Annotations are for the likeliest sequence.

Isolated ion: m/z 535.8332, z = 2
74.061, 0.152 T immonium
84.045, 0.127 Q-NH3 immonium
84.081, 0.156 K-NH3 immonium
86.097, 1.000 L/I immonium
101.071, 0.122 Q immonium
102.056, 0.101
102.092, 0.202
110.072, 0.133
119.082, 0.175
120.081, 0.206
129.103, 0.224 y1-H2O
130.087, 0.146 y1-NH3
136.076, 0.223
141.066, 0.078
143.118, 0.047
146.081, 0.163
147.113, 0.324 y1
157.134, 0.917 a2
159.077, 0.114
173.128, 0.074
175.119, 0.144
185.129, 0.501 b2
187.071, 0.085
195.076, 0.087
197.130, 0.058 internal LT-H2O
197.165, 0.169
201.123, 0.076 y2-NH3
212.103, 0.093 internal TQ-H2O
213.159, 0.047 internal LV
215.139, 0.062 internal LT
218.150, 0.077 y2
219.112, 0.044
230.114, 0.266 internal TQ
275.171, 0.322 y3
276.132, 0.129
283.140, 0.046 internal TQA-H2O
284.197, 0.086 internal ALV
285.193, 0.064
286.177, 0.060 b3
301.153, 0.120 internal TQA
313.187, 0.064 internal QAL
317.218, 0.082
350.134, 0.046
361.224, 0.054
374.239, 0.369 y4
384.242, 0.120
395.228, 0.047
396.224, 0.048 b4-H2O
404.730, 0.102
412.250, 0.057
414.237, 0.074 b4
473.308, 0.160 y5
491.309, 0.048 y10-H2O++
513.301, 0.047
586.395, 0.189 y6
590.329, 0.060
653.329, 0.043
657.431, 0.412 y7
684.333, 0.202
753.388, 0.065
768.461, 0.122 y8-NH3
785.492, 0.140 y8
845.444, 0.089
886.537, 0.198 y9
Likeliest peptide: ALTQALVVGAK, probability 99%
Molecular formula: C48H87N13O14
Cleavages seen: 9 of 10
Species: Caenorhabditis elegans
Precursor neutral mass: 1069.652 Da
Order taken from the database: A1-L2

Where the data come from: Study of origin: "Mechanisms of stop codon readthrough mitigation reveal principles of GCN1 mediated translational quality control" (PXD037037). Species listed for the study: Caenorhabditis elegans and Homo sapiens. Worm lysates were used for GFP-Trap or UV-crosslinked biotinylated-probe mRNA pull-down. Bound proteins were digested on-bead with the iST kit (trypsin) and measured label-free on a Q Exactive HF. Protein digestion was performed with trypsin. Fragment spectra were generated by HCD and measured on Q Exactive HF.